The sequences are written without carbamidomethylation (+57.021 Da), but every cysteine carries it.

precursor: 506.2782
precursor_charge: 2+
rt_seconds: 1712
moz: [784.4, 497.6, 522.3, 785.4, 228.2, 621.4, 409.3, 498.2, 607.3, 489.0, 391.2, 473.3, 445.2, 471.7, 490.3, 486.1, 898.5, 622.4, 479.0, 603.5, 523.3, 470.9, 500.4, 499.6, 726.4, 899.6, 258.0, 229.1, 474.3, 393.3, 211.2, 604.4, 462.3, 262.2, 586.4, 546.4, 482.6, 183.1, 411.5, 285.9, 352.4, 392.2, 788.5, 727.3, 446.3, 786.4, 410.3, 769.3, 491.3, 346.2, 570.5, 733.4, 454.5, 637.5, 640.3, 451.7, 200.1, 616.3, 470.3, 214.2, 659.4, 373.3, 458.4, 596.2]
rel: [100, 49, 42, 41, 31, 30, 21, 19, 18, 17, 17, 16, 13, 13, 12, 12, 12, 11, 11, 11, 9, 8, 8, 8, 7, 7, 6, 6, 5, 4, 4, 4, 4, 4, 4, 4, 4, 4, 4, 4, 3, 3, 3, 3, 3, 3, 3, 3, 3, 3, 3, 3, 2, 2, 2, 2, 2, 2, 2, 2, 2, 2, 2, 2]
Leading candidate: LNYVIFDK - 0.99
PTMs: none
Theoretical neutral mass: 1010.5437 Da
Precursor error: -1.8 ppm
Bonds covered: 6 of 7
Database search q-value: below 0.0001
Organism: Eubacterium limosum
Fragment ions:
784.4  y6
497.6  p-H2O++
522.3  y4
785.4  y6 13C
228.2  b2
621.4  y5
409.3  y3
391.2  b3
473.3  b4-NH3
490.3  b4
898.5  y7
622.4  y5 13C
603.5  b5
523.3  y4 13C
899.6  y7 13C
474.3  b4-NH3 13C
211.2  b2-NH3
462.3  a4
262.2  y2
586.4  b5-NH3
410.3  y3 13C
491.3  b4 13C
733.4  b6-NH3
200.1  a2
373.3  b3-H2O

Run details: The sample material stems from Eubacterium limosum. The sample: strain: ATCC 8486; material: cells; medium: defined medium with 50 mM proline betaine; treatment: growth substrate proline betaine. Protein cleavage by trypsin. Acquired on Orbitrap Fusion. The fragment scans are low resolution (about ±0.5 m/z).